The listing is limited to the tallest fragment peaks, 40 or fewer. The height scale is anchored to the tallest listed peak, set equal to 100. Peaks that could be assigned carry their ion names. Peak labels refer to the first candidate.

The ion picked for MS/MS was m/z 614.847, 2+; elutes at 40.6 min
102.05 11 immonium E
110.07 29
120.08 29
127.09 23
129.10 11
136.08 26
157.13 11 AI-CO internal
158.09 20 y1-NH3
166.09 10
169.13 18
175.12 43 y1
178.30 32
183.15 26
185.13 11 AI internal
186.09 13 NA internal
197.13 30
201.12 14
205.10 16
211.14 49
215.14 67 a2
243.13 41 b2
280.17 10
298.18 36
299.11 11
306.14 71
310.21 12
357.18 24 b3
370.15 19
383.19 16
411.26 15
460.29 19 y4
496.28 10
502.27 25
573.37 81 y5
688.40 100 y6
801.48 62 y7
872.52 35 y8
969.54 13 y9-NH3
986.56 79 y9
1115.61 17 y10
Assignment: LENAIDLTAIR (near certain)
Elemental formula: C53H93N15O18
Bonds covered: 8 of 10
Precursor neutral mass: 1227.679 Da

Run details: Taxon: Scylla paramamosain. The peptides result from digestion with trypsin. Mass spectrometer: Orbitrap Fusion Lumos. Fragmentation method: HCD.